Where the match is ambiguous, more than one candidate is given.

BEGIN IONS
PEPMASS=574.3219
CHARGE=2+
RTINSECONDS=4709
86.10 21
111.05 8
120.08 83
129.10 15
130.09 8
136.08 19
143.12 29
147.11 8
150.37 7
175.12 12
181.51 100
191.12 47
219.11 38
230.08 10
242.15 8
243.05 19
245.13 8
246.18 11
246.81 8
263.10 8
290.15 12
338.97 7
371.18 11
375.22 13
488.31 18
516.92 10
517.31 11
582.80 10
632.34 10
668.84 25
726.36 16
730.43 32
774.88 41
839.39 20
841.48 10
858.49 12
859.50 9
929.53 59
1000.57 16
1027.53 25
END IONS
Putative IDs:
1. FAAQELIEVK: 0.99
Theoretical neutral mass: 1146.6285 Da
Cleavages seen: 8 of 9
Protein: N(6)-adenosine-methyltransferase catalytic subunit METTL3 (METTL3, Q86U44)
Residues: 123-132
Protein's organism: Homo sapiens
Neutral mass: 1146.629 Da
Order not fixed by the main ion series: E5-L6
Annotated peaks: 147.11 is y1+; 246.18 is y2+; 375.22 is y3+; 488.31 is y4+; 730.43 is y6+; 858.49 is y7+; 929.53 is y8+; 1000.57 is y9+; 219.11 is b2+; 290.15 is b3+; 129.10 is y1-H2O+; 130.09 is y1-NH3+; 841.48 is y7-NH3+; 191.12 is a2+; 86.10 is imm. L/I; 120.08 is imm. F

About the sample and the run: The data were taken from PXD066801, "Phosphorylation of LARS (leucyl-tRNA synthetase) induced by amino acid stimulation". The sample analysed here came from Homo sapiens. Sample conditions: strain: HEK293T; material: cells; genotype: overexpression of FLAG-tagged LARS; extract: anti-FLAG affinity purification, in-gel digest of LARS band. Digestion enzyme: trypsin. Which instrument? Orbitrap Eclipse.